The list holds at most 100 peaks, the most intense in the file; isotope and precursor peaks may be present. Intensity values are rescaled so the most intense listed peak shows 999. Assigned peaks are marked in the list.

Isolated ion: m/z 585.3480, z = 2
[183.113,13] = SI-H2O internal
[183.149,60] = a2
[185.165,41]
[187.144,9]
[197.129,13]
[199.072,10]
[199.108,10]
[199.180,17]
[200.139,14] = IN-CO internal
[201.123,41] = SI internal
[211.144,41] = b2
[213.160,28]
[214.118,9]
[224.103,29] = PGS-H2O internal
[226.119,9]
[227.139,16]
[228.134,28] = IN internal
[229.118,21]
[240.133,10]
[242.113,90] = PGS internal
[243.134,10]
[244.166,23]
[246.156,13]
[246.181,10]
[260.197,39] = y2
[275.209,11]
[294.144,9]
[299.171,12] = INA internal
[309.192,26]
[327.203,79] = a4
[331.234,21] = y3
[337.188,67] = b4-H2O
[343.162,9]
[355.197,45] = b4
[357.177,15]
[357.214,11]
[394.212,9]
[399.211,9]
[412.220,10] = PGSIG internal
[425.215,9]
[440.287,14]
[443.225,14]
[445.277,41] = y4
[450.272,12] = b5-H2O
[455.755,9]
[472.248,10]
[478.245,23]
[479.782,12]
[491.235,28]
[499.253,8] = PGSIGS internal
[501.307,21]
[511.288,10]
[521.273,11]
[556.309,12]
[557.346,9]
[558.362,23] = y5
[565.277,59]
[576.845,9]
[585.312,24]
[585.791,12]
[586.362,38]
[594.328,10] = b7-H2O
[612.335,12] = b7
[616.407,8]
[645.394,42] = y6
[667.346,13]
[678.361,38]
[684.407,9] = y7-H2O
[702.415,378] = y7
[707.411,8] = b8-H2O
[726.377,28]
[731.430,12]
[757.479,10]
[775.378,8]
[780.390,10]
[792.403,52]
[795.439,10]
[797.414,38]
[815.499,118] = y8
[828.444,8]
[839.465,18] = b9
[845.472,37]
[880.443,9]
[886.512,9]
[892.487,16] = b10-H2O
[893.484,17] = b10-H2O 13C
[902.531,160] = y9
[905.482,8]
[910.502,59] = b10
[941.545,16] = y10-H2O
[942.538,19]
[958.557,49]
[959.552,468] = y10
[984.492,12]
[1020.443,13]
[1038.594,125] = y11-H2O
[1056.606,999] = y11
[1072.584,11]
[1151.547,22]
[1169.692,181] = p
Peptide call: IPGSIGSINALK (0.99)
Elemental formula: C52H92N14O16; Theoretical neutral mass: 1168.6816 Da; Bonds covered: 10 of 11; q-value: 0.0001; Residues the ladder does not order: L11-K12

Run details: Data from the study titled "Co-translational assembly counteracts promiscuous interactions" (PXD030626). The sample was prepared from Saccharomyces cerevisiae. Sample details: material: affinity pull-down eluate. The proteins were cleaved with trypsin. Instrument for these spectra: Orbitrap Fusion Lumos. Fragments with a clear isotope pattern were recalculated as singly charged ions.